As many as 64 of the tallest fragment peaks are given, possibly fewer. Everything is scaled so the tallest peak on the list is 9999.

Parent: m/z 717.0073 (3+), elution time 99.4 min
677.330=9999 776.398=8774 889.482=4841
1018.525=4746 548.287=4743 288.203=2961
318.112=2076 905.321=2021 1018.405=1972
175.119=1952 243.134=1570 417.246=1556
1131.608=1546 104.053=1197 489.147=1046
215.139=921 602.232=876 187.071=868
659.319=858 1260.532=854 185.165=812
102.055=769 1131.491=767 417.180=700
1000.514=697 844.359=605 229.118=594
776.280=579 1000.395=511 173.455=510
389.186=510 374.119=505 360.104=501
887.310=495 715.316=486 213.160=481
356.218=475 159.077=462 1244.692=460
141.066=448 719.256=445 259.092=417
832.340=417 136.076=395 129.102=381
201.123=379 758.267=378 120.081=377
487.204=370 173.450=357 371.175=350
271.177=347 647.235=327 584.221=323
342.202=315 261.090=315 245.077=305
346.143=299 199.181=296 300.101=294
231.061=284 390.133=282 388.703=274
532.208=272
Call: ADMVDDEELLELVEMEIR - firm
Modified residues: none
Formula: C90H149N21O35S2
Precursor mass error: +1.6 ppm
Backbone bonds with an ion: 16 of 17
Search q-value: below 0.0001
Protein: Elongation factor Tu (tuf, A0AA86DX87)
Residues: 138-155
Protein's organism: Sulfurospirillum multivorans
Assignments: 175.119 is y1; 288.203 is y2; 417.246 is y3; 548.287 is y4; 677.330 is y5; 776.398 is y6; 388.703 is y6++; 889.482 is y7; 1018.525 is y8; 1131.608 is y9; 1244.692 is y10; 187.071 is b2; 318.112 is b3; 417.180 is b4; 532.208 is b5; 647.235 is b6; 776.280 is b7; 905.321 is b8; 1018.405 is b9; 1131.491 is b10; 1260.532 is b11; 271.177 is y2-NH3; 659.319 is y5-H2O; 1000.514 is y8-H2O; 300.101 is b3-H2O; 758.267 is b7-H2O; 887.310 is b8-H2O; 1000.395 is b9-H2O; 159.077 is a2; 389.186 is a4; 185.165 is int LV-CO; 201.123 is int VE-CO; 213.160 is int LV; 215.139 is int EL-CO; 229.118 is int VE; 231.061 is int DD; 243.134 is int EL; 245.077 is int DE; 259.092 is int EE; 261.090 is int EM; 342.202 is int ELV; 346.143 is int DMV; 356.218 is int ELL; 360.104 is int DDE; 374.119 is int DEE; 390.133 is int EME; 487.204 is int DEEL; 489.147 is int DDEE; 102.055 is E immonium; 104.053 is M immonium

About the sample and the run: Organisms in this study: Sulfurospirillum multivorans and Sulfurospirillum cavolei NBRC 109482. Sample conditions: material: cells; extract: crude extract, short SDS gel cleanup. Digestion protease: trypsin. For these measurements the instrument was Orbitrap Fusion and fragmentation was done by HCD.